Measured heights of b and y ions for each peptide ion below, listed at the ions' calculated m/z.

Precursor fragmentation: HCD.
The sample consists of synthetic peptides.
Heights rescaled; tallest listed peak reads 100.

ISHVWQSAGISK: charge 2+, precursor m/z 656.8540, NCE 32
m_z:1199.62 | abundance:2 | annotation:y11; m_z:1166.60 | abundance:2 | annotation:b11; m_z:1112.58 | abundance:4 | annotation:y10;
m_z:1079.56 | abundance:5 | annotation:b10; m_z:975.53 | abundance:45 | annotation:y9; m_z:966.48 | abundance:21 | annotation:b9;
m_z:909.46 | abundance:3 | annotation:b8; m_z:876.46 | abundance:100 | annotation:y8; m_z:838.42 | abundance:3 | annotation:b7;
m_z:751.39 | abundance:7 | annotation:b6; m_z:690.38 | abundance:17 | annotation:y7; m_z:623.33 | abundance:7 | annotation:b5;
m_z:600.31 | abundance:29 | annotation:y11²⁺; m_z:562.32 | abundance:29 | annotation:y6; m_z:556.80 | abundance:57 | annotation:y10²⁺;
m_z:483.74 | abundance:2 | annotation:b9²⁺; m_z:475.29 | abundance:11 | annotation:y5; m_z:437.25 | abundance:32 | annotation:b4;
m_z:404.25 | abundance:16 | annotation:y4; m_z:347.23 | abundance:6 | annotation:y3; m_z:338.18 | abundance:78 | annotation:b3;
m_z:234.14 | abundance:45 | annotation:y2; m_z:201.12 | abundance:4 | annotation:b2; m_z:147.11 | abundance:14 | annotation:y1

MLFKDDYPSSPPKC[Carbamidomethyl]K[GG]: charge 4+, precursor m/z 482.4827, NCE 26
m_z:1014.50 | abundance:3 | annotation:y8; m_z:917.45 | abundance:14 | annotation:y7; m_z:913.41 | abundance:45 | annotation:b7;
m_z:841.90 | abundance:5 | annotation:y13²⁺; m_z:830.42 | abundance:22 | annotation:y6; m_z:768.36 | abundance:5 | annotation:y12²⁺;
m_z:750.35 | abundance:48 | annotation:b6; m_z:743.39 | abundance:70 | annotation:y5; m_z:646.33 | abundance:63 | annotation:y4;
m_z:641.29 | abundance:28 | annotation:b11²⁺; m_z:599.29 | abundance:15 | annotation:y14³⁺; m_z:561.60 | abundance:19 | annotation:y13³⁺;
m_z:556.26 | abundance:5 | annotation:b14³⁺; m_z:549.28 | abundance:9 | annotation:y3; m_z:512.58 | abundance:2 | annotation:y12³⁺;
m_z:507.76 | abundance:69 | annotation:y8²⁺; m_z:505.74 | abundance:5 | annotation:b8²⁺; m_z:459.23 | abundance:6 | annotation:y7²⁺;
m_z:457.21 | abundance:8 | annotation:b7²⁺; m_z:421.19 | abundance:10 | annotation:y2; m_z:415.71 | abundance:15 | annotation:y6²⁺;
m_z:393.19 | abundance:2 | annotation:y9³⁺; m_z:392.20 | abundance:6 | annotation:b3; m_z:375.68 | abundance:10 | annotation:b6²⁺;
m_z:372.20 | abundance:100 | annotation:y5²⁺; m_z:338.84 | abundance:27 | annotation:y8³⁺; m_z:323.67 | abundance:4 | annotation:y4²⁺;
m_z:261.16 | abundance:8 | annotation:y1; m_z:245.13 | abundance:38 | annotation:b2

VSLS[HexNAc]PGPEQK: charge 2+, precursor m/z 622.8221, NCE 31
m_z:655.34 | abundance:100 | annotation:y6; m_z:558.29 | abundance:6 | annotation:y5; m_z:501.27 | abundance:10 | annotation:y4;
m_z:328.17 | abundance:8 | annotation:y6²⁺; m_z:300.19 | abundance:2 | annotation:b3; m_z:275.17 | abundance:2 | annotation:y2;
m_z:187.11 | abundance:8 | annotation:b2; m_z:147.11 | abundance:1 | annotation:y1

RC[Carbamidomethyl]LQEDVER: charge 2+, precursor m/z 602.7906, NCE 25
m_z:1048.47 | abundance:13 | annotation:y8; m_z:1030.46 | abundance:35 | annotation:b8; m_z:901.42 | abundance:13 | annotation:b7;
m_z:888.44 | abundance:4 | annotation:y7; m_z:802.35 | abundance:91 | annotation:b6; m_z:775.36 | abundance:2 | annotation:y6;
m_z:687.32 | abundance:15 | annotation:b5; m_z:647.30 | abundance:2 | annotation:y5; m_z:558.28 | abundance:5 | annotation:b4;
m_z:518.26 | abundance:12 | annotation:y4; m_z:515.73 | abundance:2 | annotation:b8²⁺; m_z:430.22 | abundance:1 | annotation:b3;
m_z:403.23 | abundance:100 | annotation:y3; m_z:401.68 | abundance:2 | annotation:b6²⁺; m_z:317.14 | abundance:2 | annotation:b2;
m_z:304.16 | abundance:1 | annotation:y2; m_z:175.12 | abundance:44 | annotation:y1

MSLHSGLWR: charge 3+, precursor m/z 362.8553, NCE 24
m_z:755.39 | abundance:23 | annotation:y6; m_z:618.34 | abundance:64 | annotation:y5; m_z:531.30 | abundance:21 | annotation:y4;
m_z:478.26 | abundance:73 | annotation:y8²⁺; m_z:474.28 | abundance:5 | annotation:y3; m_z:434.74 | abundance:11 | annotation:y7²⁺;
m_z:378.20 | abundance:100 | annotation:y6²⁺; m_z:361.20 | abundance:15 | annotation:y2; m_z:219.08 | abundance:2 | annotation:b2;
m_z:175.12 | abundance:6 | annotation:y1